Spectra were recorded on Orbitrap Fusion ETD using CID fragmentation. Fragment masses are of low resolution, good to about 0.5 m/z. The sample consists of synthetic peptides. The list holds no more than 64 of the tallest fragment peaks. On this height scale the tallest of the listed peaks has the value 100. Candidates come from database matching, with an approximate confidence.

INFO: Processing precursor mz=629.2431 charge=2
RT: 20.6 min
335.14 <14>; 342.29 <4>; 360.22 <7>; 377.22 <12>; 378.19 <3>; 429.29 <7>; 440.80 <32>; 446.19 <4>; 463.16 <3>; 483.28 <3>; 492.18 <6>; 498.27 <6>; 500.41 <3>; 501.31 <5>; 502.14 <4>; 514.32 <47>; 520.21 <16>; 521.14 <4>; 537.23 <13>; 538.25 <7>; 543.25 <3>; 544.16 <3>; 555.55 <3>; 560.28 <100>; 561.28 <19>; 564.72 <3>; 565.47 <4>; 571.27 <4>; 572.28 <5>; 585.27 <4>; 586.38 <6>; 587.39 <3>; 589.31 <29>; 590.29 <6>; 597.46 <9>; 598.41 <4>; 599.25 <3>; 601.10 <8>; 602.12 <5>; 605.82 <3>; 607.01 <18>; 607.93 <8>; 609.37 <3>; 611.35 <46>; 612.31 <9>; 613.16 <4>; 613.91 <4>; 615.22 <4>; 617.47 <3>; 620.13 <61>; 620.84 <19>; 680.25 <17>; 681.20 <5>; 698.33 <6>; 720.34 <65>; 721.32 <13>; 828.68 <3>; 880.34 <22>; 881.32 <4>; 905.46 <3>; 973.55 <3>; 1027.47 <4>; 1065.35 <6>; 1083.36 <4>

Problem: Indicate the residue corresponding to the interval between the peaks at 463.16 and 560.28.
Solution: Spacing 97.12 -> proline (P), residue mass 97.05.

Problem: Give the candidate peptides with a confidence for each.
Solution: ETFC(cam)C(cam)PQC(cam)R [0.99]

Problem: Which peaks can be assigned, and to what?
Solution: 335.14 (y2) | 360.22 (b3-H2O) | 378.19 (b3) | 440.80 (y6++) | 446.19 (y3-NH3) | 463.16 (y3) | 514.32 (y7++) | 520.21 (b4-H2O) | 521.14 (b4-H2O iso1) | 538.25 (b4) | 543.25 (y4-NH3) | 560.28 (y4) | 561.28 (y4 iso1) | 564.72 (y8++) | 620.13 (p-H2O++) | 680.25 (b5-H2O) | 681.20 (b5-H2O iso1) | 698.33 (b5) | 720.34 (y5) | 721.32 (y5 iso1) | 880.34 (y6) | 881.32 (y6 iso1) | 1027.47 (y7) | 1065.35 (b8-H2O) | 1083.36 (b8)

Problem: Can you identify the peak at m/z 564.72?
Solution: The annotation at m/z 564.72 is y8++, which stands for the last 8 residues (TFCCPQCR), charge 2+.